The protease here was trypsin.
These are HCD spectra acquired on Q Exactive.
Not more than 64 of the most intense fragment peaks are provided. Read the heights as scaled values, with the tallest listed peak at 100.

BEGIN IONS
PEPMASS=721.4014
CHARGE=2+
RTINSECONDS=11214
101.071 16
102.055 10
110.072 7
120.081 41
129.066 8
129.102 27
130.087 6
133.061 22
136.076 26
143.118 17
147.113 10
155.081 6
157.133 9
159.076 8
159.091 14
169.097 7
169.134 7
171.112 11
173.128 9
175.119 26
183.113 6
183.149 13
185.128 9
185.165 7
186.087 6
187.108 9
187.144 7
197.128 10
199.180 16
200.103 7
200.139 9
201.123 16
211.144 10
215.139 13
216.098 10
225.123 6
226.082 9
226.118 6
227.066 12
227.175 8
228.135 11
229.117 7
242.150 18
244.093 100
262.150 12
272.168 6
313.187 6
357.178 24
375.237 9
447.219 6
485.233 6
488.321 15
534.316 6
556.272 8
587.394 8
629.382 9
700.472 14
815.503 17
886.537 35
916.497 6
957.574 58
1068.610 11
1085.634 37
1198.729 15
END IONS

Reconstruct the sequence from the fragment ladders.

Taking the precursor at m/z 721.4014 with its charge of 2+, we get a neutral mass of 1440.788 Da.

In the y series, reading runs from the C-terminus and begins at water plus a proton (19.018):
y1 175.119: +156.101 = R
y2 262.150: +87.031 = S
y3 375.237: +113.087 = L/I
y4 488.321: +113.084 = L/I
y5 587.394: +99.073 = V
y6 700.472: +113.078 = L/I
y7 815.503: +115.031 = D
y8 886.537: +71.034 = A
y9 957.574: +71.037 = A
y10 1085.634: +128.060 = Q
y11 1198.729: +113.095 = L/I
Interval from the last y ion to the full peptide (MH+): 243.07 = a gap that fits D + Q, or E + N (order open)

b ladder, starting at 1.007 for a proton, read from the N-terminus:
b2 244.093: +243.086 = a gap that fits D + Q, or E + N, or G + W (order open)
b3 357.178: +113.085 = L/I
b4 485.233: +128.055 = Q
b5 556.272: +71.039 = A

From these steps alone: [gap 243.086]LQAADLVLLSR. L is written for L/I.

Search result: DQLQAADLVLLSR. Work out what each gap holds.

243.086 Da is DQ, whose residues add up to 243.086.
Whole peptide: calculated 1440.794 Da, measured 1440.788.

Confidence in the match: near certain
Peak identities: {"y1": 175.12, "y2": 262.15, "y3": 375.24, "y4": 488.32, "y5": 587.39, "y6": 700.47, "y7": 815.50, "y8": 886.54, "y9": 957.57, "y10": 1085.63, "y11": 1198.73, "b2": 244.09, "b3": 357.18, "b4": 485.23, "b5": 556.27, "y10-NH3": 1068.61, "y10-H2O²⁺": 534.32, "b2-H2O": 226.08, "b2-NH3": 227.07, "a2": 216.10, "internal LS-CO": 173.13, "internal LS-H2O": 183.11, "internal LL-CO": 199.18, "internal QA": 200.10, "internal LS": 201.12, "internal LL": 227.18, "internal DL": 229.12, "internal QL": 242.15, "internal LQA": 313.19, "imm. Q": 101.07}